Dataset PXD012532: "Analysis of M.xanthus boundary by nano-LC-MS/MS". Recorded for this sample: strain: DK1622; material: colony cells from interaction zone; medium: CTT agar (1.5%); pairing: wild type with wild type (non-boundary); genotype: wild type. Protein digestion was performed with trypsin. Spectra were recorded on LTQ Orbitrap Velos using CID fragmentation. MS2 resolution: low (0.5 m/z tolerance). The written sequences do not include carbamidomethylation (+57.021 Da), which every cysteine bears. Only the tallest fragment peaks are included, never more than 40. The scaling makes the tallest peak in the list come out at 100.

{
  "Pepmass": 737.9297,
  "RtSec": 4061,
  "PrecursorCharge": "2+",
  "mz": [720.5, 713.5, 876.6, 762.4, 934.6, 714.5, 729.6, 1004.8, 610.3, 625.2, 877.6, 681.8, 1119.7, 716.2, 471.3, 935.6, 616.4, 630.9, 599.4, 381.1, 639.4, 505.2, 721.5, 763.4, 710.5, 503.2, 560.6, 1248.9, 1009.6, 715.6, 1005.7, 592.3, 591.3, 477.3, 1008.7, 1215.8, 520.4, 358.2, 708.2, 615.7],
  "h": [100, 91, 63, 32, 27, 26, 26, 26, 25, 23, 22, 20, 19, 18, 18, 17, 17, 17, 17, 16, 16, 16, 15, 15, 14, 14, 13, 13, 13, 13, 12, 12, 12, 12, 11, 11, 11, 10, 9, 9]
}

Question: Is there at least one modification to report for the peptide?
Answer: No, none.

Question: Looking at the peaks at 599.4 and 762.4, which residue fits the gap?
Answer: Gap: 163.0 | Match: tyrosine (Y) | Residue mass: 163.1

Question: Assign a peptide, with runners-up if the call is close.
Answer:
- LLEDKYPIGSVIK	firm, 99%

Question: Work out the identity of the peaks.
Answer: {"616.4": "y6", "713.5": "y7", "876.6": "y8", "1004.8": "y9", "1119.7": "y10", "560.6": "y10++", "1248.9": "y11", "471.3": "b4", "599.4": "b5", "762.4": "b6", "1215.8": "b11", "714.5": "y7 13C", "763.4": "b6 13C", "877.6": "y8 13C", "1005.7": "y9 13C"}

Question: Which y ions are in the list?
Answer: y6, y7, y8, y9, y10 and y11.

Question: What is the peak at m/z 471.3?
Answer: m/z 471.3 is due to b4, that is, the first 4 residues (LLED), charge 1+.

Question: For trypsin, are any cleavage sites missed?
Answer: 1, C-terminal to K5.

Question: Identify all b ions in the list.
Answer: b4, b5, b6 and b11.